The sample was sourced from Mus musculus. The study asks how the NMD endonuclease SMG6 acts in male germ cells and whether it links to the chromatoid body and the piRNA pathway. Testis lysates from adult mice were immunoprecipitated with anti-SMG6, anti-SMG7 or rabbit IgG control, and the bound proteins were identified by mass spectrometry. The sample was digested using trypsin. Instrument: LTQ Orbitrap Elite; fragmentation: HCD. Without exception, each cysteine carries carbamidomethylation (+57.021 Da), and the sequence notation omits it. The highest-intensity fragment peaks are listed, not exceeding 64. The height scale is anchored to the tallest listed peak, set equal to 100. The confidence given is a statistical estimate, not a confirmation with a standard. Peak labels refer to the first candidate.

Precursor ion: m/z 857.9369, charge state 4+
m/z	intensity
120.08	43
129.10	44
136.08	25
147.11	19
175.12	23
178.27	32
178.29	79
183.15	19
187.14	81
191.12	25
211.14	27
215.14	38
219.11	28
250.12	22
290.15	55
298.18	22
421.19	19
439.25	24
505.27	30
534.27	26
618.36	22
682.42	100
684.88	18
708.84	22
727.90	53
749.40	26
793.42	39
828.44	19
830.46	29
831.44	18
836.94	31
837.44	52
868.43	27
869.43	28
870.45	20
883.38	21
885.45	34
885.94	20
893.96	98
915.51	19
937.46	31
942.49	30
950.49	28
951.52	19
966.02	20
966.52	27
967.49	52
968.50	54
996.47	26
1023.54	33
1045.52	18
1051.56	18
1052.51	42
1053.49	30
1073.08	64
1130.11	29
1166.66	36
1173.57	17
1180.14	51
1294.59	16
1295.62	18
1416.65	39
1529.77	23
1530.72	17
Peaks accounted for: 175.12 = y1; 682.42 = y6; 727.90 = y14²⁺; 793.42 = y15²⁺; 836.94 = y16²⁺; 893.96 = y17²⁺; 219.11 = b2; 290.15 = b3; 421.19 = b4; 534.27 = b5; 1416.65 = b12; 618.36 = y12-H2O²⁺; 885.45 = y17-NH3²⁺; 191.12 = a2; 298.18 = PVT internal; 120.08 = imm F; 136.08 = imm Y; 837.44 = y16²⁺ isotope
Plausible peptides: {"AFAMIAYKFEEDIINSMSNSPATSKPPVTLR": "90%"}
Explained intensity: 35% | Bond coverage: 11 of 30 | Protein match: Poly(rC)-binding protein 3 (Pcbp3, P57722) | Residues: 103-133 | Protein's organism: Mus musculus | Residues the ladder does not order: A1-F2, A6-D12, S18-K25, P26-L30